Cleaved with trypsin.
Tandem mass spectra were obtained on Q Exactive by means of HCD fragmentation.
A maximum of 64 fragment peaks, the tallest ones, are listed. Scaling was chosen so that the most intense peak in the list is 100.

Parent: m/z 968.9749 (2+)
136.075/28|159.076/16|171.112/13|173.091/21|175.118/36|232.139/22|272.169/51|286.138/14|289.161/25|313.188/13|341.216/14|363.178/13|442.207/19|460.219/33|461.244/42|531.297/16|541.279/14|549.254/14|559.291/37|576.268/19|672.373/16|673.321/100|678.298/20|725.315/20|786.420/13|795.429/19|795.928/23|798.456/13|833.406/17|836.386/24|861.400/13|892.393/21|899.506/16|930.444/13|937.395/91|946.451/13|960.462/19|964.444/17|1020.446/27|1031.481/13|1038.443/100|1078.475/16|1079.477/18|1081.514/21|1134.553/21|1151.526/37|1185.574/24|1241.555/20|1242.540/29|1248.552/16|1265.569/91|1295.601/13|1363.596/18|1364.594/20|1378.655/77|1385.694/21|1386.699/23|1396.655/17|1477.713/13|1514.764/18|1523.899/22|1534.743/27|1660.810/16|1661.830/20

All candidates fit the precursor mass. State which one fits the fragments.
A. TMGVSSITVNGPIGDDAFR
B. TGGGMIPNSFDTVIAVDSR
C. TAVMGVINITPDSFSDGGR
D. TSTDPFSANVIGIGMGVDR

Option C, TAVMGVINITPDSFSDGGR.

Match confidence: secure
Fragment assignments:
  1038.443 y10
  1265.569 y12
  937.395 y9
  1378.655 y13
  559.291 b6
  1151.526 y11
  175.118 y1
  460.219 b5
  1534.743 y15
  289.161 y3
  232.139 y2
  173.091 b2
  725.315 y7
  576.268 y11++
  442.207 b5-H2O
  960.462 prec-NH3++
  672.373 b7
  899.506 b9
  1248.552 y12-NH3
  531.297 a6
  341.216 int INI
  541.279 b6-H2O
  786.420 b8
  1477.713 y14
  171.112 int AV